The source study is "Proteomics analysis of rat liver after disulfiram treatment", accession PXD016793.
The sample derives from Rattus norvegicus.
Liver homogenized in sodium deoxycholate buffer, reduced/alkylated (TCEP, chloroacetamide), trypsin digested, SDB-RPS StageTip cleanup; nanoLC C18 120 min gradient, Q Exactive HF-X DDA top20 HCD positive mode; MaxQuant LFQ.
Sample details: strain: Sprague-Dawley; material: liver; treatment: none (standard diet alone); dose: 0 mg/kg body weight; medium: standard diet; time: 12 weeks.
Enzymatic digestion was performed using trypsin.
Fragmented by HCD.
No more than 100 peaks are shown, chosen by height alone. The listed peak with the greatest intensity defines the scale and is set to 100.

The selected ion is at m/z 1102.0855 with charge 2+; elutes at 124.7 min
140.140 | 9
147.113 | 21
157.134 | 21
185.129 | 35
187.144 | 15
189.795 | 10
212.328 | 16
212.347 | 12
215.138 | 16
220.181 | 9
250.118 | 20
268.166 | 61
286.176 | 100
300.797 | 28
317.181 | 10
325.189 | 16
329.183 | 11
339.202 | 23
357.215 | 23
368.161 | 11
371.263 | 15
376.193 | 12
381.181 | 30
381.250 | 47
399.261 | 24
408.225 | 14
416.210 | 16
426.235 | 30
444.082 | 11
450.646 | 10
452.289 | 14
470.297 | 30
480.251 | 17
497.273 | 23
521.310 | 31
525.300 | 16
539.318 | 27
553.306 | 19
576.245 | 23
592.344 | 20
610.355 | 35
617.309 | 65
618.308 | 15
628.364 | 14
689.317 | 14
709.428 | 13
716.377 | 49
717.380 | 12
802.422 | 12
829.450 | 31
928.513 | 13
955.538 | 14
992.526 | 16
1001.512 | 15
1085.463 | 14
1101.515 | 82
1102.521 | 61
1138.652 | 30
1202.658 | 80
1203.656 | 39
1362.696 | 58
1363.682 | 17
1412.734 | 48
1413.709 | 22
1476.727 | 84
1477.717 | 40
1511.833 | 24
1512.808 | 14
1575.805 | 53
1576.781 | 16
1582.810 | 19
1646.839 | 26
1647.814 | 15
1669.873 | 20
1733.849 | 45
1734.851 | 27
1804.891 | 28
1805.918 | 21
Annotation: 147.113 is y1, 381.181 is y3, 480.251 is y4, 617.309 is y5, 716.377 is y6, 829.450 is y7, 992.526 is y8, 1202.658 is y10, 1362.696 is y11, 1476.727 is y12, 1575.805 is y13, 1646.839 is y14, 1733.849 is y15, 1804.891 is y16, 185.129 is b2, 286.176 is b3, 399.261 is b4, 470.297 is b5, 628.364 is b7, 1001.512 is b10, 317.181 is y3-CH4SO, 553.306 is y5-CH4SO, 1412.734 is y12-CH4SO, 1669.873 is y15-CH4SO, 268.166 is b3-H2O, 381.250 is b4-H2O, 452.289 is b5-H2O, 539.318 is b6-H2O, 610.355 is b7-H2O, 709.428 is b8-H2O, 157.134 is a2, 371.263 is a4, 187.144 is internal-IT-CO, 215.138 is internal-IT, 329.183 is internal-ASAV, 618.308 is y5 iso1, 717.380 is y6 iso1, 1203.656 is y10 iso1, 1734.851 is y15 iso1
First choice: AITIASAVNC(+57.02)PLYIVHVM(+15.99)SK (confidence 0.99)
Molecular formula: C98H163N25O28S2
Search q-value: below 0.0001
From protein: Dihydropyrimidinase (Dpys, Q63150)
Residues: 233-252
Species: Rattus norvegicus
Neutral mass: 2202.156 Da